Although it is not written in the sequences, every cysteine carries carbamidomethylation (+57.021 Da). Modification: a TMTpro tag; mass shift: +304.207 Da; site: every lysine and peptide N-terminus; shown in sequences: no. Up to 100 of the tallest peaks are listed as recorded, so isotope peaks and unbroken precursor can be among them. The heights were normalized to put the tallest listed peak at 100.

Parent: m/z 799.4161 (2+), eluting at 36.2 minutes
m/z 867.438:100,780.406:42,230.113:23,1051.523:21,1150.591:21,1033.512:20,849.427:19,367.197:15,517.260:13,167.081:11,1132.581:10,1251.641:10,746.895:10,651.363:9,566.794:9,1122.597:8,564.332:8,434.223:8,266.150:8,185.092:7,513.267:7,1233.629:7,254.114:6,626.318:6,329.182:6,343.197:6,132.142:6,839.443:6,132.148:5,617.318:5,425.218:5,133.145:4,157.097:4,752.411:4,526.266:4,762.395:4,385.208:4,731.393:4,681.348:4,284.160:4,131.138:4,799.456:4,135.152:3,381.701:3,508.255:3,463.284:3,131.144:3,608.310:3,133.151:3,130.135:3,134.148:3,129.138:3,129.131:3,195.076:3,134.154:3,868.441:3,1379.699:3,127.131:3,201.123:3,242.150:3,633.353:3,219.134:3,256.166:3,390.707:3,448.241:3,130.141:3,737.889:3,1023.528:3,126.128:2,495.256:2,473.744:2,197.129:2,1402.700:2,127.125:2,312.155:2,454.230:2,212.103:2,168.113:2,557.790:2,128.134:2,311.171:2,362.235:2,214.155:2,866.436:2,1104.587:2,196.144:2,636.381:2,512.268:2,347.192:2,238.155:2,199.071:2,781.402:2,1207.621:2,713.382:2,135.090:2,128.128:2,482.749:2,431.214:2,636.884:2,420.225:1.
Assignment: GTTSESPSVTQLS
ID confidence: firm, 99%
Other possibilities: -
Modifications: only the fixed ones; Precursor mass error: +0.6 ppm; Explained intensity: 76%; Cleavages seen: 10 of 12; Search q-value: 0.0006; Protein match: Nuclear receptor coactivator 7 (Ncoa7, Q6DFV7); Protein's organism: Mus musculus; Neutral mass: 1596.818 Da; Peptide ends: one end was not made by the enzyme; Residues whose order the peaks leave open: P7-S8, L12-S13
Fragment assignments: 126.128 -> tag reporter | 127.125 -> tag reporter | 127.131 -> tag reporter | 128.128 -> tag reporter | 128.134 -> tag reporter | 129.131 -> tag reporter | 129.138 -> tag reporter | 130.135 -> tag reporter | 130.141 -> tag reporter | 131.138 -> tag reporter | 131.144 -> tag reporter | 132.142 -> tag reporter | 132.148 -> tag reporter | 133.145 -> tag reporter | 133.151 -> tag reporter | 134.148 -> tag reporter | 134.154 -> tag reporter | 135.152 -> tag reporter | 157.097 -> internal SP-28 | 167.081 -> internal SP-18 | 185.092 -> internal SP | 201.123 -> y2-18 | 212.103 -> internal TQ-18 | 214.155 -> internal QL-28 | 219.134 -> y2 | 230.113 -> internal TQ | 242.150 -> internal QL | 266.150 -> internal PSV-18 | 284.160 -> internal PSV | 329.182 -> y3-18 | 343.197 -> internal TQL | 347.192 -> y3 | 362.235 -> b1 | 385.208 -> internal PSVT | 431.214 -> y4-17 | 448.241 -> y4 | 463.284 -> b2 | 513.267 -> internal PSVTQ | 564.332 -> b3 | 617.318 -> y6-17 | 633.353 -> b4-18 | 651.363 -> b4 | 713.382 -> y7-18 | 731.393 -> y7 | 752.411 -> a5 | 762.395 -> b5-18 | 780.406 -> b5 | 839.443 -> a6 | 849.427 -> b6-18 | 867.438 -> b6 | 868.441 -> b6 iso1 | 1023.528 -> a8 | 1033.512 -> b8-18 | 1051.523 -> b8 | 1122.597 -> a9 | 1132.581 -> b9-18 | 1150.591 -> b9 | 1233.629 -> b10-18 | 1251.641 -> b10 | 1379.699 -> b11

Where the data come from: Sample: Mus musculus. Sample conditions: extract: streptavidin-enriched biotinylated proteins; fraction: fraction 3. The enzyme used for digestion was trypsin. Peptides were fragmented with HCD.